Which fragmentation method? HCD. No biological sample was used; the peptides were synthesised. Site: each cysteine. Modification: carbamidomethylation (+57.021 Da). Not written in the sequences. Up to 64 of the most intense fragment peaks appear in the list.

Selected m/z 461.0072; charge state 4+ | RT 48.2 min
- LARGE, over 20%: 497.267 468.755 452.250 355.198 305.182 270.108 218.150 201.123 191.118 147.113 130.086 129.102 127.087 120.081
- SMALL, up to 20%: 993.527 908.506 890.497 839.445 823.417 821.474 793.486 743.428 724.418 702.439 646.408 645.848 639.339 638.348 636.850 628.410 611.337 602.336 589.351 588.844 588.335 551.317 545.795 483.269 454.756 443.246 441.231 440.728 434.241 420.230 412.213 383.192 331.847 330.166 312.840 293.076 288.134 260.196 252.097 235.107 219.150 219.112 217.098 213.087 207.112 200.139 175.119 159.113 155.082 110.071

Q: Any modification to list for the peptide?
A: No, there is none to report.

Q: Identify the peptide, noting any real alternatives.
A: GPDIFHRLGPLSVFSAK
Reliability: near certain, 99%
Other contenders: none in contention

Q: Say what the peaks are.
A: y1 at 147.113, y2 at 218.150, y3 at 305.182, y4 at 452.250, y5 at 551.317, y6 at 638.348, b2 at 155.082, b3 at 270.108, b4 at 383.192, b7 at 823.417, b7^2 at 412.213, b8^2 at 468.755, b8^3 at 312.840, b9 at 993.527, b9^2 at 497.267, b9^3 at 331.847, b10^2 at 545.795, b11^2 at 602.336, b12^2 at 645.848, y1-18 at 129.102, y1-17 at 130.086, y2-18 at 200.139, y2-17 at 201.123, y4-18 at 434.241, b3-18 at 252.097, b12-18^2 at 636.850, b16-17^2 at 839.445, a2 at 127.087, a4 at 355.198, internal FS-28 at 207.112, internal PD at 213.087, internal FS-18 at 217.098, internal FS at 235.107, immonium H at 110.071, immonium F at 120.081

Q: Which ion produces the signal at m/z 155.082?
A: The ion b2 gives the peak at m/z 155.082; it corresponds to the first 2 residues (GP), charge 1+.